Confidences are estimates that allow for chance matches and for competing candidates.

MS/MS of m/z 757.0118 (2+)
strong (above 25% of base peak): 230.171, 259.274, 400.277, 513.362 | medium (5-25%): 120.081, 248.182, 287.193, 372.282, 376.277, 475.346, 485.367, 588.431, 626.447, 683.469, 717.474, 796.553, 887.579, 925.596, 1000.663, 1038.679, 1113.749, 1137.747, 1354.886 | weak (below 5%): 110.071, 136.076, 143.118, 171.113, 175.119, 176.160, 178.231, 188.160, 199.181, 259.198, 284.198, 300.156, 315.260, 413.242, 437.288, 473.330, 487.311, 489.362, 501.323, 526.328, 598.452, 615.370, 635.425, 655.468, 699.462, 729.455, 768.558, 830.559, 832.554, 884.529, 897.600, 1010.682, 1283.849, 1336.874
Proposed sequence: [TMT6plex]-GLLIGIELVK[TMT6plex]
Conf.: very high, 99%
Formula: C66[13C]8H131N13[15N]2O17; Precursor mass error: +2.2 ppm; Share of listed intensity explained: 64%; Bonds covered: 9 of 9; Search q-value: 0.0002; From protein: Uncharacterized aminotransferase YhxA (yhxA, P33189); Residues: 373-382; Taxon: Bacillus subtilis; Order not fixed by the main ion series: none
Interpreted peaks: b3 (513.36), whole tag (230.17), b2 (400.28), y1 (376.28), y6 (887.58), b7 (925.60), b5 (683.47), b4 (626.45), a2 (372.28), b8 (1038.68), y3 (588.43), b1 (287.19), y4 (717.47), y2 (475.35), y7 (1000.66), b6 (796.55), a3 (485.37), b9 (1137.75), y8 (1113.75), a6 (768.56), y5 (830.56), a4 (598.45), internal-IGIE (413.24), internal-GIE (300.16), a7 (897.60), a1 (259.20), internal-IG (171.11), internal-LIG (284.20), a8 (1010.68), internal-IG-CO (143.12), y4-H2O (699.46)

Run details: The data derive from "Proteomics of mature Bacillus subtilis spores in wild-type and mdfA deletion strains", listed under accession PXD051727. The origin of the sample is Bacillus subtilis PY79. Recorded for this sample: strain: PY79; material: mature spores; extract: high pH reversed-phase peptide fraction; fraction: 7. The proteins underwent trypsin digestion. Spectra were acquired on Orbitrap Fusion.